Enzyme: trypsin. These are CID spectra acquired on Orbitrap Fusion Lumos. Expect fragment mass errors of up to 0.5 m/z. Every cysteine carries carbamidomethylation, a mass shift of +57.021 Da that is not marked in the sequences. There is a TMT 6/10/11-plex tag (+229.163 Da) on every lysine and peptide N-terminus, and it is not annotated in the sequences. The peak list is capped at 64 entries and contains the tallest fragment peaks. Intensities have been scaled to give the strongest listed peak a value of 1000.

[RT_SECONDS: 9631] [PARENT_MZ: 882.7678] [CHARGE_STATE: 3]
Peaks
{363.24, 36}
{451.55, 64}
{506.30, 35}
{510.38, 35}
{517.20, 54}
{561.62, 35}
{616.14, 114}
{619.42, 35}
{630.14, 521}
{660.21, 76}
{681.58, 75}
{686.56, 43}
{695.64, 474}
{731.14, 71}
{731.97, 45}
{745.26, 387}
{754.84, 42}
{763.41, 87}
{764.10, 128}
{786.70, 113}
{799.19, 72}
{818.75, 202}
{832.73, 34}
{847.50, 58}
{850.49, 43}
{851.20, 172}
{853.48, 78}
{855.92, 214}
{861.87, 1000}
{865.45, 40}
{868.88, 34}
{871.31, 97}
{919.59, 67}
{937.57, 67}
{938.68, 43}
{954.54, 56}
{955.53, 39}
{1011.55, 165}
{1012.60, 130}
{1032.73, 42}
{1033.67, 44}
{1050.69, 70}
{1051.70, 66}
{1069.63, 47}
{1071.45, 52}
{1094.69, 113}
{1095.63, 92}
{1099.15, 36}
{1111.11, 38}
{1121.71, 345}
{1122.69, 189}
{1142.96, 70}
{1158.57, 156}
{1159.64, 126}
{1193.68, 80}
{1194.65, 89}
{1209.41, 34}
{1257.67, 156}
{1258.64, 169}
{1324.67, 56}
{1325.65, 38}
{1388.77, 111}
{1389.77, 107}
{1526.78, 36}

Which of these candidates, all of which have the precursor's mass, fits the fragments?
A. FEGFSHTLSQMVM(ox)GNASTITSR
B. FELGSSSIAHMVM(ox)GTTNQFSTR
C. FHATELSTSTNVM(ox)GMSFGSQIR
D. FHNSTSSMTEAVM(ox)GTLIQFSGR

Answer: B

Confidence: 0.99
Assignments: 363.24 [y3+], 506.30 [b2+], 510.38 [y4+], 619.42 [b3+], 630.14 [b10++], 695.64 [b11++], 745.26 [b12++], 763.41 [y13++ or b5+], 799.19 [y14++], 818.75 [b13++], 850.49 [b6+], 853.48 [y7+], 919.59 [b7-H2O+], 937.57 [b7+], 938.68 [b7+ 13C], 954.54 [y8+], 955.53 [y8+ 13C], 1011.55 [y9+], 1012.60 [y9+ 13C], 1050.69 [b8+], 1121.71 [b9+], 1122.69 [b9+ 13C], 1158.57 [y10+], 1159.64 [y10+ 13C], 1257.67 [y11+], 1258.64 [b10+], 1388.77 [y12+]